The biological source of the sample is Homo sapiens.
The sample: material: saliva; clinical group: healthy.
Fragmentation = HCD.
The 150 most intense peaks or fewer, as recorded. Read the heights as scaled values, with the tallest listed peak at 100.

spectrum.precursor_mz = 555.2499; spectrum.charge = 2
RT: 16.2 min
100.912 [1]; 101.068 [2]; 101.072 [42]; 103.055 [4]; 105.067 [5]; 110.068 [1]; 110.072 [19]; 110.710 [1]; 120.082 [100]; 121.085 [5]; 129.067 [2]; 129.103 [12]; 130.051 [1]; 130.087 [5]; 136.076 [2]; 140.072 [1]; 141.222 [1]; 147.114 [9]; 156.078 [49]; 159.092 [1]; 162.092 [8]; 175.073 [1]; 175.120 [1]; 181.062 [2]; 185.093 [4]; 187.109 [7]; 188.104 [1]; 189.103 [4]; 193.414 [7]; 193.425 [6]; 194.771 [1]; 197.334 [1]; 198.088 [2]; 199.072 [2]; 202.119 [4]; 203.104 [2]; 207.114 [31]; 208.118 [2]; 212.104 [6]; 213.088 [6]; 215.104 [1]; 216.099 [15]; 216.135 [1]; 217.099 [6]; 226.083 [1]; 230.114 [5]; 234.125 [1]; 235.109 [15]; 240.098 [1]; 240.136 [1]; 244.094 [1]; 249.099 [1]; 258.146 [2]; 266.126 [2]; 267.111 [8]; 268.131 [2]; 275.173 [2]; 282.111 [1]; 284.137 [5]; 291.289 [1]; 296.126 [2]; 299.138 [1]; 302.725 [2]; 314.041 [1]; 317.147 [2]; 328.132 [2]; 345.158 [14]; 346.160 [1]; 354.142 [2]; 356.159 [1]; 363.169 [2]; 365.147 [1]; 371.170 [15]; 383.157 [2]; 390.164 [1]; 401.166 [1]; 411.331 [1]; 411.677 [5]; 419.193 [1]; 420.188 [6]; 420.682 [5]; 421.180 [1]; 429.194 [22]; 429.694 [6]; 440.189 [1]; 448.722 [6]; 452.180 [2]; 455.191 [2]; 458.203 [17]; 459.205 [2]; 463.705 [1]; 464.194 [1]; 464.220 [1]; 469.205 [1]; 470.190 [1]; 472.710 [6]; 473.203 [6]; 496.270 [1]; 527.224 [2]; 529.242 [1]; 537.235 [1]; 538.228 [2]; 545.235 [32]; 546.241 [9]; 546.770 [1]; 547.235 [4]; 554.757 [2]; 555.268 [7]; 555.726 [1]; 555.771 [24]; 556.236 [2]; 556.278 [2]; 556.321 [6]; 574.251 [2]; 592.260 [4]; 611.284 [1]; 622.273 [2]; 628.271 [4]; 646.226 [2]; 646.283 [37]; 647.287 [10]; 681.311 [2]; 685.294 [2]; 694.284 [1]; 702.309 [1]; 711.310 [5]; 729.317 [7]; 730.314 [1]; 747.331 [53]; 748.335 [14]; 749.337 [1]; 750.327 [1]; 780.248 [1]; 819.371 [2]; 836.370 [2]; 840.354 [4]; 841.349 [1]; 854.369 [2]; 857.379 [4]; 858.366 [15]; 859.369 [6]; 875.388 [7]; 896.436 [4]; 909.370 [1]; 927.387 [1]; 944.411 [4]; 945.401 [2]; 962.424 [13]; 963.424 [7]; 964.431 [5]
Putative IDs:
* FSQTTSSSQH (prob. 99%)
Monoisotopic mass: 1108.4785 Da | Matched intensity: 72% | Backbone bonds with an ion: 9 of 9 | From protein: Keratin, type II cytoskeletal 2 oral (KRT76, Q01546) | Observed mass: 1108.485 Da
Explained peaks: immonium Q 101.072, immonium H 110.072, immonium F 120.082, immonium F isotope 121.085, y1 156.078, internal SS 175.073, internal TT-H2O 185.093, internal SQ-CO 188.104, internal SQ-H2O 198.088, internal QT-CO 202.119, internal TT 203.104, a2 207.114, a2 isotope 208.118, internal QT-H2O 212.104, internal SQ 216.099, b2-H2O 217.099, internal QT 230.114, b2 235.109, y2-H2O 266.126, y2-NH3 267.111, y2 284.137, internal SQT-H2O 299.138, internal SQT 317.147, b3-H2O 345.158, b3-H2O isotope 346.160, y3-NH3 354.142, b3 363.169, y3 371.170, internal SSSQ 390.164, y8-H2O++ 429.194, y8-H2O++ isotope 429.694, y4-H2O 440.189, y4 458.203, y4 isotope 459.205, b4 464.220, y9-H2O++ 472.710, y9-NH3++ 473.203, y5-H2O 527.224, y5 545.235, y5 isotope 546.241, y6-H2O 628.271, y6 646.283, y6 isotope 647.287, y7-H2O 729.317, y7-H2O isotope 730.314, y7 747.331, y7 isotope 748.335, y7 2nd isotope 749.337, y8-H2O 857.379, y8-NH3 858.366, y8-NH3 isotope 859.369, y8 875.388, y9-H2O 944.411, y9-NH3 945.401, y9 962.424, y9 isotope 963.424, y9 2nd isotope 964.431